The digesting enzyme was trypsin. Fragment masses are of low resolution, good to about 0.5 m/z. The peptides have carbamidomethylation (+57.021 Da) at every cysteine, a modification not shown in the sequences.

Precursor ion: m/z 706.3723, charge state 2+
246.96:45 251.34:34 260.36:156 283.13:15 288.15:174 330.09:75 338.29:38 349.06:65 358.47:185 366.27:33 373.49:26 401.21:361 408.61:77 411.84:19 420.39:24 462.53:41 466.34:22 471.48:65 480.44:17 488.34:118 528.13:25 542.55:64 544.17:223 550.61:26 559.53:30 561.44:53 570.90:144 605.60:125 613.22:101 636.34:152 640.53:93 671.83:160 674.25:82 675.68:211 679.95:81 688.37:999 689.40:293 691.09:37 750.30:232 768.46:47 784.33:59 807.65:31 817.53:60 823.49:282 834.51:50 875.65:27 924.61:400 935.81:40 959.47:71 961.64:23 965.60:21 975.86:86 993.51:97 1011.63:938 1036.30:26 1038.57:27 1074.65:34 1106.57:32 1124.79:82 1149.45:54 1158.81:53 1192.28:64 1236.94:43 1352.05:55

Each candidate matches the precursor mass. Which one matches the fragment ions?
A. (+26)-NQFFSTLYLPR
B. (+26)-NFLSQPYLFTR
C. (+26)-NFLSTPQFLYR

C, that is, (+26)-NFLSTPQFLYR.

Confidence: 85%
Fragment ions: 260.36 = a2 | 288.15 = b2 | 338.29 = y2 | 401.21 = b3 | 488.34 = b4 | 561.44 = a5 | 636.34 = y10²⁺ | 823.49 = y6 | 924.61 = y7 | 961.64 = b8 | 993.51 = y8-H2O | 1011.63 = y8 | 1074.65 = b9 | 1124.79 = y9